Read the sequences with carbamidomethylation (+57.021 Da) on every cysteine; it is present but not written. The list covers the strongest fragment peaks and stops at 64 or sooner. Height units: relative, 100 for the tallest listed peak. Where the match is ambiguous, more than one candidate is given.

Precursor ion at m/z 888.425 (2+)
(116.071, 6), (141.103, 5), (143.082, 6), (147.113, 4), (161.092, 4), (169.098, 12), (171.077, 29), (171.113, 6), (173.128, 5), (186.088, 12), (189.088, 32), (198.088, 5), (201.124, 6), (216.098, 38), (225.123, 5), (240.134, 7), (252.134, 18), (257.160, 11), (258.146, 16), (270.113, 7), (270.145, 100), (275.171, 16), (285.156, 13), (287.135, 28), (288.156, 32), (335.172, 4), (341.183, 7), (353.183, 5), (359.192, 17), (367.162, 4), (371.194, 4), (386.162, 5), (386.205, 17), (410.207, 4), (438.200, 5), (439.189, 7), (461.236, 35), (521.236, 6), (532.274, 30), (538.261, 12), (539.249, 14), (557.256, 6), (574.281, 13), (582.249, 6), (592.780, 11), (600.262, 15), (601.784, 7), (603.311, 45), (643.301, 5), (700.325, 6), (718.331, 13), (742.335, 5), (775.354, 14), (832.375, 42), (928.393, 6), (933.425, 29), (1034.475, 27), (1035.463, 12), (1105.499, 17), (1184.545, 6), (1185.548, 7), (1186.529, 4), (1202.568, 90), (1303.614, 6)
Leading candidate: STVANTPATTGGDAAGEQK
Probability: 99%
Formula: C71H118N22O31 | Theoretical neutral mass: 1774.8333 Da | Bonds covered: 16 of 18 | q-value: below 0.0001 | Protein match: Translation initiation factor eIF2B subunit delta (NCU01468, Q7RXW3) | Residues: 25-43
Peak annotations: 147.113 [y1]; 275.171 [y2]; 461.236 [y4]; 532.274 [y5]; 603.311 [y6]; 718.331 [y7]; 775.354 [y8]; 832.375 [y9]; 933.425 [y10]; 1034.475 [y11]; 1105.499 [y12]; 1202.568 [y13]; 601.784 [y13²⁺]; 1303.614 [y14]; 189.088 [b2]; 288.156 [b3]; 359.192 [b4]; 574.281 [b6]; 257.160 [y2-H2O]; 258.146 [y2-NH3]; 386.205 [y3-H2O]; 700.325 [y7-H2O]; 1184.545 [y13-H2O]; 1185.548 [y13-NH3]; 592.780 [y13-H2O²⁺]; 643.301 [y14-H2O²⁺]; 171.077 [b2-H2O]; 270.145 [b3-H2O]; 341.183 [b4-H2O]; 557.256 [b6-NH3]; 161.092 [a2]; 141.103 [internal PA-CO]; 143.082 [internal AA]; 169.098 [internal PA]; 171.113 [internal VA]; 173.128 [internal TV-CO]; 186.088 [internal AN]; 198.088 [internal NT-H2O]; 201.124 [internal TV]; 216.098 [internal NT]; 285.156 [internal VAN]; 287.135 [internal ANT]; 371.194 [internal TPAT]

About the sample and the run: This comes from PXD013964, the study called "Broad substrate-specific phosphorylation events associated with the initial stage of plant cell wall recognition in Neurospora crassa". Source organism: Neurospora crassa. Proteins were proteolysed with trypsin. The data come from Q Exactive.